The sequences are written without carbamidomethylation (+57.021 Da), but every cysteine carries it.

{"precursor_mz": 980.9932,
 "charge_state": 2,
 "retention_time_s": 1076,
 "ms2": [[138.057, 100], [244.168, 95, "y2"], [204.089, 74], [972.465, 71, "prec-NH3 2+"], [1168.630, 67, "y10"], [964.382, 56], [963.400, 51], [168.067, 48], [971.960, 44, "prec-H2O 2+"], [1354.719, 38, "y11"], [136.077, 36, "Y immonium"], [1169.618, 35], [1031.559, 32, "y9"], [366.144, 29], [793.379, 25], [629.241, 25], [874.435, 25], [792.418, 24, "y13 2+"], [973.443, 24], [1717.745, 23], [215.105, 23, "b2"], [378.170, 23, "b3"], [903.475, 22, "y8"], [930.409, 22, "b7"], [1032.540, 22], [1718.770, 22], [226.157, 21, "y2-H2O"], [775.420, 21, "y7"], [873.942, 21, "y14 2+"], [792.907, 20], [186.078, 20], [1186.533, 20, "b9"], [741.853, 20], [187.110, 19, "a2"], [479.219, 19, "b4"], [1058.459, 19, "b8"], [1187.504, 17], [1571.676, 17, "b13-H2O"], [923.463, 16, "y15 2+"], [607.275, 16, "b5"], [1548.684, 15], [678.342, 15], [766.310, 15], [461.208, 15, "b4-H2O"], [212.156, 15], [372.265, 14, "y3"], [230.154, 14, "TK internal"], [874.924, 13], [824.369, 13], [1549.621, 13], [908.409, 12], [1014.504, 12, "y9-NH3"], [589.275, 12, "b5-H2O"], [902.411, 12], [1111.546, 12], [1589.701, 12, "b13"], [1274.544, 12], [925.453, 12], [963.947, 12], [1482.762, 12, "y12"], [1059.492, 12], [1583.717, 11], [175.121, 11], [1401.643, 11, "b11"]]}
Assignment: DVYTQWHQQSQSTKPK
P(correct): 99%
Modified residues: none
Chemical formula: C86H129N25O28
Theoretical neutral mass: 1959.9439 Da
Error: +14.3 ppm
Intensity explained: 48%
Bond coverage: 12 of 15
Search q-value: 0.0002
Protein: Palladin (PALLD, Q8WX93)
Protein positions: 1324-1339
Taxon: Homo sapiens
Observed mass: 1959.972 Da
Order not shown by the fragments: S10-Q11, S12-T13, P15-K16

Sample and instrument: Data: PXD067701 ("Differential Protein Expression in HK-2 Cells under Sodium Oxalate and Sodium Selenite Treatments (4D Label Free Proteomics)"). Sample source (organism): Homo sapiens. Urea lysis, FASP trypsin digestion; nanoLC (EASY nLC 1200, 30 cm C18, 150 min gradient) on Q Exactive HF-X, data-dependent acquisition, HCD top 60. The sample: strain: HK-2; material: cells. The protease used was trypsin. Note that fragmentation was by HCD.